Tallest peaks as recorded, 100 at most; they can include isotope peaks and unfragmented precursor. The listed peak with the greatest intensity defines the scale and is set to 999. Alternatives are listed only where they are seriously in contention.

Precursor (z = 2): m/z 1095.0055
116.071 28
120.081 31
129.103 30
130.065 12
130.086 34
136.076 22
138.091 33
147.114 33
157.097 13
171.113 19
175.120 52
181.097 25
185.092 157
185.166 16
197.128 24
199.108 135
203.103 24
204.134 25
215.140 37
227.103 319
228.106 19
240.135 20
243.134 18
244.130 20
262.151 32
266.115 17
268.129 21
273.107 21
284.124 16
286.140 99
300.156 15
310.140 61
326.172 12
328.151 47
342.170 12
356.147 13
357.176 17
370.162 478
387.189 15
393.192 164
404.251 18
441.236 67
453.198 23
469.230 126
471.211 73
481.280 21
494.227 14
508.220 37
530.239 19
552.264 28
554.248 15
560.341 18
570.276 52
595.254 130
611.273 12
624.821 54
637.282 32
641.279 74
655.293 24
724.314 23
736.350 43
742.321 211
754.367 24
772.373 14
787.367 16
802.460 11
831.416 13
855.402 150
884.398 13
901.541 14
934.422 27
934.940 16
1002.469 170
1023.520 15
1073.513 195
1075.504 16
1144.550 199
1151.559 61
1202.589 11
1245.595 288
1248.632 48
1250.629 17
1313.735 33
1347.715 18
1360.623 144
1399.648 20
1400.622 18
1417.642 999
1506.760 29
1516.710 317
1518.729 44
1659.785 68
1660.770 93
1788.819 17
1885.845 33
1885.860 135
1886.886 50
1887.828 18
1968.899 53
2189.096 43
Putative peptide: TTTPEE[Methyl]VGDTAAFLFSDMSR - very likely, 90%
Chemical formula: C94H145N23O35S
Mass error: -1.4 ppm
Share of listed intensity explained: 80%
Protein match: Enoyl-[acyl-carrier-protein] reductase [NADH] FabI (fabI, P54616)
Protein's organism: Bacillus subtilis
Neutral mass: 2187.996 Da
Order taken from the database: none
Identified fragments: 175.120 (y1 +R) | 262.151 (y2 +S) | 393.192 (y3 +M) | 508.220 (y4 +D) | 595.254 (y5 +S) | 742.321 (y6 +F) | 855.402 (y7 +L) | 1002.469 (y8 +F) | 1073.513 (y9 +A) | 1144.550 (y10 +A) | 1245.595 (y11 +T) | 1360.623 (y12 +D) | 1417.642 (y13 +G) | 1516.710 (y14 +V) | 1659.785 (y15 +E[Methyl]) | 1788.819 (y16 +E) | 1885.860 (y17 +P) | 203.103 (b2 +TT) | 530.239 (b5 +TPE) | 772.373 (b7 +E[Methyl]V) | 724.314 (y6-H2O) | 1399.648 (y13-H2O) | 1400.622 (y13-NH3) | 934.422 (y17-H2O 2+) | 1968.899 (y18-H2O) | 185.092 (b2-H2O) | 286.140 (b3-H2O) | 655.293 (b6-H2O) | 754.367 (b7-H2O) | 129.103 (int. VG-CO) | 157.097 (int. VG) | 171.113 (int. TP-CO) | 181.097 (int. TP-H2O) | 199.108 (int. TP) | 215.140 (int. E[Methyl]V-CO) | 227.103 (int. PE) | 243.134 (int. E[Methyl]V) | 244.130 (int. TAA) | 273.107 (int. EE[Methyl]) | 300.156 (int. TTP) | 310.140 (int. TPE-H2O) | 328.151 (int. TPE) | 370.162 (int. PEE[Methyl]) | 469.230 (int. PEE[Methyl]V) | 471.211 (int. TPEE[Methyl]) | 641.279 (int. PEE[Methyl]VGD) | 120.081 (Imm-F) | 228.106 (int. PE iso1)

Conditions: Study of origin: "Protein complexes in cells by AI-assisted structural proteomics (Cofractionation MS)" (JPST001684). Species: Bacillus subtilis subsp. subtilis str. 168. Protein cleavage by trypsin. What were the spectra measured on? Q Exactive.